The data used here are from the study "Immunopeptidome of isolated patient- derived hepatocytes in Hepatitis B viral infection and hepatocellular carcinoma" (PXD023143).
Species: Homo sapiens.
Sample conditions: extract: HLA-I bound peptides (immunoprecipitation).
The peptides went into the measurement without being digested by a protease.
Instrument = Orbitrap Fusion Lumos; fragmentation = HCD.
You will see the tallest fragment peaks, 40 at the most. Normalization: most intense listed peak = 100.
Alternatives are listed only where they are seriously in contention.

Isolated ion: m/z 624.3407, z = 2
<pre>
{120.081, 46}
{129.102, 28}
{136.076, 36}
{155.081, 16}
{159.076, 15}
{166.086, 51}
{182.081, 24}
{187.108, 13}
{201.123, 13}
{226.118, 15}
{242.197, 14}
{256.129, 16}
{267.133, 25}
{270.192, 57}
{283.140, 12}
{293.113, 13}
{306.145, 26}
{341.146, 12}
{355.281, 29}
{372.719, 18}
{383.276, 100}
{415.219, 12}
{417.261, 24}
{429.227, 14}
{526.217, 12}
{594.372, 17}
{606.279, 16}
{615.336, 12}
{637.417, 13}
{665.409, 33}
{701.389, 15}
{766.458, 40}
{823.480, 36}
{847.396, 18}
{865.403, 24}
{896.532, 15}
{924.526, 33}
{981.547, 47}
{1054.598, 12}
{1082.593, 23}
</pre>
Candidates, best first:
1. RLIPNATGTGTF, firm
Mods: none | Precursor error: -0.1 ppm | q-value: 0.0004 | Protein match: Serine/threonine-protein kinase N1 (PKN1, Q16512) | Residues the ladder does not order: R1-L2, P4-N5
Marked peaks: y1 at 166.086 | y2 at 267.133 | y9 at 865.403 | b2 at 270.192 | b3 at 383.276 | b5 at 594.372 | b6 at 665.409 | b7 at 766.458 | b8 at 823.480 | b9 at 924.526 | b10 at 981.547 | b11 at 1082.593 | y3-H2O at 306.145 | y9-H2O at 847.396 | a2 at 242.197 | a3 at 355.281 | a6 at 637.417 | a9 at 896.532 | a11 at 1054.598 | parent-H2O^2+ at 615.336 | TG internal at 159.076 | PNA internal at 283.140 | imm(F) at 120.081